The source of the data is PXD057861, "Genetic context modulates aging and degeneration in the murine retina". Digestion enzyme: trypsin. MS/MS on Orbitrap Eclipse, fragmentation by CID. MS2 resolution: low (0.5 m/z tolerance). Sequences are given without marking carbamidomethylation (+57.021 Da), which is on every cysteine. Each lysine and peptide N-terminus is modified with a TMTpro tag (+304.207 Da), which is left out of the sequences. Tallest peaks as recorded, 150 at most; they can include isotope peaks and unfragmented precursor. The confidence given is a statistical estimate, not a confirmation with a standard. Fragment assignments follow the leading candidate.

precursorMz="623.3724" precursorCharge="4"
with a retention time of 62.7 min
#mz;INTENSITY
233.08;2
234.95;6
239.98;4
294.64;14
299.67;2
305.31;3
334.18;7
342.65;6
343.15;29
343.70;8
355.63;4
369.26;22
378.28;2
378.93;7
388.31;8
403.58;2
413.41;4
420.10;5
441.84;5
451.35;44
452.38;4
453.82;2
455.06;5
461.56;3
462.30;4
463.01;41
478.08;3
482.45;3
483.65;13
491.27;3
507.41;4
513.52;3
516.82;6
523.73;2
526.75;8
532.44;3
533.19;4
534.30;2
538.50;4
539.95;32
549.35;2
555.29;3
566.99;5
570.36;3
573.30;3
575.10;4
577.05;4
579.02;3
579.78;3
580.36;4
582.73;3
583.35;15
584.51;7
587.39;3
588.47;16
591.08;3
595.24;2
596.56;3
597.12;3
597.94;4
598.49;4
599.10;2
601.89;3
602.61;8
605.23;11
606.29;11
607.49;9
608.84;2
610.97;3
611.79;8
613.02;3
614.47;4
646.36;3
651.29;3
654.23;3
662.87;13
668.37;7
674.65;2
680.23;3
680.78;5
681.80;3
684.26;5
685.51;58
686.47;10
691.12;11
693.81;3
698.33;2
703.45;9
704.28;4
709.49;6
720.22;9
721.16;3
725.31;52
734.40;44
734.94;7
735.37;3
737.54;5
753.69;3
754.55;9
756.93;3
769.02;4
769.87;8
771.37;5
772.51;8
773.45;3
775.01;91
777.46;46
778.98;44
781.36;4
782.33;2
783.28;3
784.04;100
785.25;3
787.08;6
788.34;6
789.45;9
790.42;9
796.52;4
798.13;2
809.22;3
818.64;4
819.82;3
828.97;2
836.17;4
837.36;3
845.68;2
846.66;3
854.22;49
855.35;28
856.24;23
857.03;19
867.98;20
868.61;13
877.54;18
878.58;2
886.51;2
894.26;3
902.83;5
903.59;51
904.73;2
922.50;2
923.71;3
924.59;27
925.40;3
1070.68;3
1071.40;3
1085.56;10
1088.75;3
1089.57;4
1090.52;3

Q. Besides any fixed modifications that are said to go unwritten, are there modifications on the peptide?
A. No, nothing to report.

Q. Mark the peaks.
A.
451.35 → y1
588.47 → y2
294.64 → y2(2+)
685.51 → y3
924.59 → y6
463.01 → y6(2+)
720.22 → y12(2+)
877.54 → y15(2+)
737.54 → b1
369.26 → b1(2+)
483.65 → b3(2+)
583.35 → b5(2+)
691.12 → b8(2+)
734.40 → b9(2+)
784.04 → b10(2+)
867.98 → b12(2+)
903.59 → b13(2+)
754.55 → y13-H2O(2+)
775.01 → b10-H2O(2+)
452.38 → y1 isotope
686.47 → y3 isotope
925.40 → y6 isotope

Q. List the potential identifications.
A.
- KPMSLASGSVPAAPHK [0.99]

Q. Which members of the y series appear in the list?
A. y1, y2, y3, y6, y12 and y15.

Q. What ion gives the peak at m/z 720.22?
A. You are looking at y12(2+) at m/z 720.22, which corresponds to the last 12 residues (LASGSVPAAPHK), charge 2+.

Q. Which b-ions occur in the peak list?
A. b1, b3, b5, b8, b9, b10, b12 and b13.

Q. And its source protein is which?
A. Microtubule-associated protein 4 (Map4, P27546), residues 710 to 725.